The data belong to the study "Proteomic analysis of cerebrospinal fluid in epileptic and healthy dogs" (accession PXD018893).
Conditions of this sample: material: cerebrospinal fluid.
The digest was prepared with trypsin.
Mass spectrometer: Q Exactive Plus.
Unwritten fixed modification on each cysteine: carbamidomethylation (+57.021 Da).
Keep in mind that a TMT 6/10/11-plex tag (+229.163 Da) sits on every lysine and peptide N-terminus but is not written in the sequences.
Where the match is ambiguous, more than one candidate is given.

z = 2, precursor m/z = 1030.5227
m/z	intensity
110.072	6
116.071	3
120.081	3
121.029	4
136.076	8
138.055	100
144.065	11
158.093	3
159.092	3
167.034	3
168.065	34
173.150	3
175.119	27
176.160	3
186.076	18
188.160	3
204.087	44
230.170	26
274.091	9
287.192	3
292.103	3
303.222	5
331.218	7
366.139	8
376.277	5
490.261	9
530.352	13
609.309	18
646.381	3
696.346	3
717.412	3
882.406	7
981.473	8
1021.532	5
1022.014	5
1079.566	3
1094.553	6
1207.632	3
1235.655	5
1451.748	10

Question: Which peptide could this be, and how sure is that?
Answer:
1) TYDSEGVILYAESLDR	secure, 99%

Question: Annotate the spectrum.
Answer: 136.076 immonium Y, 158.093 y1-NH3, 175.119 y1, 230.170 tag ion, 303.222 a1, 331.218 b1, 490.261 y4, 609.309 b3, 696.346 b4, 882.406 b6, 981.473 b7, 1021.532 precursor-H2O(2+), 1022.014 precursor-NH3(2+), 1079.566 y9, 1094.553 b8, 1207.632 b9, 1235.655 y11, 1451.748 y13

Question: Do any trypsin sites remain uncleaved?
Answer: Count: 0.

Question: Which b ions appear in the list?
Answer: b1, b3, b4, b6, b7, b8 and b9.

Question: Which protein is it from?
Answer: Vitamin K-dependent protein S (A0A8C0NZN2), residues 338 to 353 (not unique: other genes encoding it, 3).